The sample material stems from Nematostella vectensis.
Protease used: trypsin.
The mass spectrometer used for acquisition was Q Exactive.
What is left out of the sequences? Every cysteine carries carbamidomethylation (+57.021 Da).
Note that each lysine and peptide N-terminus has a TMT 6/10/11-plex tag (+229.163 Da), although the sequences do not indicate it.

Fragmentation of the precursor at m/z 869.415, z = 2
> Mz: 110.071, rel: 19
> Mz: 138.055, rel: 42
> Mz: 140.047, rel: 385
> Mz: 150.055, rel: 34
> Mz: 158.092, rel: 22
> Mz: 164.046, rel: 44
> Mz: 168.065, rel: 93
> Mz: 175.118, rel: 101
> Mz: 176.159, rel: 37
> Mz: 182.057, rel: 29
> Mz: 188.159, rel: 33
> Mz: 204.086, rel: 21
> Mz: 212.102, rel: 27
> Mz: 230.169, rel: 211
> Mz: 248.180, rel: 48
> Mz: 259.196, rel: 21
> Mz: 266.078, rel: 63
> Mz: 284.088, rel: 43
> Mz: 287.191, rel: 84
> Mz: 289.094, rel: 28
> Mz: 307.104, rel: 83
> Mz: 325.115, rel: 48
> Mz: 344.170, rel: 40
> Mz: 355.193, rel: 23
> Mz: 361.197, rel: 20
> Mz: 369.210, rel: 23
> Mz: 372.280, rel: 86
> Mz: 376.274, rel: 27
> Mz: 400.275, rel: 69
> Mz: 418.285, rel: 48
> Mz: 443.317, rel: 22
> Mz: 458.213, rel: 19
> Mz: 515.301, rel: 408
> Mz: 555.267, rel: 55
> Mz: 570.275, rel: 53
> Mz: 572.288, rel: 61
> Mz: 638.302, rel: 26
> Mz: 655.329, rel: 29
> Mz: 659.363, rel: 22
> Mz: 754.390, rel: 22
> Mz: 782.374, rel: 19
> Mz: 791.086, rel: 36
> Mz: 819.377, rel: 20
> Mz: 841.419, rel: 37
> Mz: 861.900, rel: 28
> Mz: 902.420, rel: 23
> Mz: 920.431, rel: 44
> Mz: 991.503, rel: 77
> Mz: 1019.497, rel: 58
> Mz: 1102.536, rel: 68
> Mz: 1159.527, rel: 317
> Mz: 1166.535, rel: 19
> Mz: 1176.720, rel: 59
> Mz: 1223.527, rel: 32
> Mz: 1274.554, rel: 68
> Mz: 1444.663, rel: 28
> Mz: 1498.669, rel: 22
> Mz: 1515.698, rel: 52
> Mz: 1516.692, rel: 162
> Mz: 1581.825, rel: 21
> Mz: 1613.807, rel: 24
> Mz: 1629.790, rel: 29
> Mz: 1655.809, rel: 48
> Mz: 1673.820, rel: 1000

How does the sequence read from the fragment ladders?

The precursor at m/z 869.415 with charge 2+ has a neutral mass of 1736.815 Da.

Series: y; read from: C-terminus; start: water plus a proton (19.018):
y1 175.118: +156.100 = R
y2 361.197: +186.079 = W
y4 572.288: +211.091 = maybe N + P; order not shown
y(n) 1223.527: +651.239 = residues not identified by this step
Last y ion to whole peptide (MH+): 514.30 = maybe E + R, or V + W, after taking off the terminal +229.16; order not shown

Beginning at a proton (1.007), read the b ions from the N-terminus:
b1 287.191: +286.184 = G with the terminal +229.16
b2 400.275: +113.084 = L/I
b3 515.301: +115.026 = D
b(n) 819.377: +304.076 = residues not identified by this step
b(n) 920.431: +101.054 = T
b(n) 1019.497: +99.066 = V
b(n) 1166.535: +147.038 = M(+15.99)

What the steps support is GLD(304.076 Da)TVM(ox)(211.091 Da)WR; they leave the rest open. Mass does not tell L from I, so L stands for either.

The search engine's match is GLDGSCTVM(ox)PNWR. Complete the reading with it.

The gap of 304.076 is GSC(cam), calculated 304.084.
The gap of 211.091 is PN, calculated 211.096.
Calculated mass 1736.818 Da; observed 1736.815 Da.

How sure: confident, 99%
Fragment assignments: 158.092: y1-NH3; 175.118: y1; 230.169: tag ion; 259.196: a1; 287.191: b1; 344.170: y2-NH3; 361.197: y2; 372.280: a2; 400.275: b2; 458.213: y3-NH3; 515.301: b3; 555.267: y4-NH3; 572.288: y4; 655.329: y5-CH4SO; 819.377: b6; 902.420: b7-H2O; 920.431: b7; 991.503: a8; 1019.497: b8; 1102.536: b9-CH4SO; 1159.527: y10-CH4SO; 1166.535: b9; 1223.527: y10; 1274.554: y11-CH4SO